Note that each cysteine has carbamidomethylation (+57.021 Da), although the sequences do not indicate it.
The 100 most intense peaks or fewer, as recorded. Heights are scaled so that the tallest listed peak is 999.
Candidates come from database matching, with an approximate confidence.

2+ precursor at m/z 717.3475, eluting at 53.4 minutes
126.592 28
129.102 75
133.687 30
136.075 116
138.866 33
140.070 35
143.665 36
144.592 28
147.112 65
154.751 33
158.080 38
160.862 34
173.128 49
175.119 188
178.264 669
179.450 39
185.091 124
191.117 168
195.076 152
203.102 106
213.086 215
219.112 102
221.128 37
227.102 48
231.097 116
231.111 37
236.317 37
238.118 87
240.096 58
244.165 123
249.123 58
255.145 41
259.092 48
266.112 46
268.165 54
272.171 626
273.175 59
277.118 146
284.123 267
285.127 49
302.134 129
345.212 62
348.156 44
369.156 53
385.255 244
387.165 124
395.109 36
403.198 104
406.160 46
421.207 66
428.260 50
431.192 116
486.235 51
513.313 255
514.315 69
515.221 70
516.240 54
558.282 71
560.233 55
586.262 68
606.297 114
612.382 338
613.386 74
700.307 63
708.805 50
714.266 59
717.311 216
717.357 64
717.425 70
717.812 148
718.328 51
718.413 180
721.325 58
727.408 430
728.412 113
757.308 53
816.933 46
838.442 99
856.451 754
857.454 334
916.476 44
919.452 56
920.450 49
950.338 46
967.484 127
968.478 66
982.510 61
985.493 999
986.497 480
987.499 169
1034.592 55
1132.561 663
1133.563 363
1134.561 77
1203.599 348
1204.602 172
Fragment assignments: 985.493 (y8), 856.451 (y7), 1132.561 (y9), 272.171 (y2), 986.497 (y8 M+1), 727.408 (y6), 1133.563 (y9 M+1), 1203.599 (y10), 612.382 (y5), 857.454 (y7 M+1), 284.123 (b3-18), 513.313 (y4), 385.255 (y3), 213.086 (b2-18), 175.119 (y1), 1204.602 (y10 M+1), 987.499 (y8 M+2), 191.117 (AF-28 internal), 277.118 (FE internal), 302.134 (b3), 967.484 (y8-18), 231.097 (b2), 431.192 (b4-18), 728.412 (y6 M+1), 203.102 (a2), 219.112 (AF internal), 838.442 (y7-18), 1134.561 (y9 M+2), 613.386 (y5 M+1), 514.315 (y4 M+1), 968.478 (y8-18 M+1), 273.175 (y2 M+1), 249.123 (FE-28 internal), 560.233 (b5-18), 285.127 (b3-18 M+1), 259.092 (EE internal), 406.160 (FEE internal), 348.156 (AFE internal), 255.145 (y2-17)
Hits:
* ETAFEEDVQLPR (very high)
Mods: none | Explained intensity: 67% | Bond coverage: 10 of 11 | From protein: G protein-coupled receptor class C group 5 member B (GPRC5B, A0A2I3LSP6) | Location: 464-475 | Observed mass: 1432.680 Da | Stretches of unproven order: E1-T2

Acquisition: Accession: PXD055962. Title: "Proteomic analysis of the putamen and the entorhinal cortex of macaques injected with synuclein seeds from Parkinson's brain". The sample: organism: Papio (baboon). Proteins were subjected to digestion with trypsin. MS/MS on Orbitrap Fusion Lumos, fragmentation by HCD.